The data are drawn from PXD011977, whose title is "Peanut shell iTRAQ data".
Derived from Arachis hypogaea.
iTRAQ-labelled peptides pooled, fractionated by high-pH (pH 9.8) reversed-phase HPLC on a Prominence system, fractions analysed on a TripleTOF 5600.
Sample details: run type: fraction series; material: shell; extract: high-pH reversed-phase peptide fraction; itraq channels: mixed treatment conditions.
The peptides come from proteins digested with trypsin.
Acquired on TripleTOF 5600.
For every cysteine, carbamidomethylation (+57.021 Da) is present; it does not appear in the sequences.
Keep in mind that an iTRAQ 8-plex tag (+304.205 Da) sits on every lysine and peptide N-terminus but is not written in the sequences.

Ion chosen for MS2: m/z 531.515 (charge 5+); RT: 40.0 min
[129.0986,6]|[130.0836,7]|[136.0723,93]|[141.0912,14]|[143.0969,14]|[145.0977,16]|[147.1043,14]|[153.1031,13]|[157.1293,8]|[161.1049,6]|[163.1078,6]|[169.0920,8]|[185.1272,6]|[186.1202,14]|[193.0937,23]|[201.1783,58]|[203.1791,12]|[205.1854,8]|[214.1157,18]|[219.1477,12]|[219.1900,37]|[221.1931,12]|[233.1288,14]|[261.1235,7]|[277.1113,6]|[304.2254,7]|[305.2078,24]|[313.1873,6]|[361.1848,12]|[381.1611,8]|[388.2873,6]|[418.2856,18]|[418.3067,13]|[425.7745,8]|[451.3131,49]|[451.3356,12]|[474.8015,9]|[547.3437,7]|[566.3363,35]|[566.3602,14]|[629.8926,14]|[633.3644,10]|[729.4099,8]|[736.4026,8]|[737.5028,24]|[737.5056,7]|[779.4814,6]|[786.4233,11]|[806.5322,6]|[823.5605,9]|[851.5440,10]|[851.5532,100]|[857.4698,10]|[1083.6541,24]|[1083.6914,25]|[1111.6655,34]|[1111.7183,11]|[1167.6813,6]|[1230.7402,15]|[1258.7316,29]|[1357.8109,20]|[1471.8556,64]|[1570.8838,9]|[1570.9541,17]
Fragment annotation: 451.3131: y1 +K; 566.3363: y2 +D; 729.4099: y3 +Y; 786.4233: y4 +G; 857.4698: y5 +A; 1083.6541: y7 +LL; 737.5056: b1 +K; 851.5532: b2 +N; 474.8015: b3 2+ +P; 1111.6655: b4 +Y; 1258.7316: b5 +F; 1357.8109: b6 +V; 1471.8556: b7 +N; 1570.8838: b8 +V; 547.3437: b4-H2O 2+; 823.5605: a2; 1230.7402: a5; 313.1873: internal-VNV; 361.1848: internal-FVN; 136.0723: immonium Y
Rank 1: KNPYFVNVLLAGYDK
ID confidence: 99%
Modifications: only the fixed ones
Molecular formula: C104[13C]21H197N28[15N]3O31
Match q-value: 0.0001
Residues the ladder does not order: none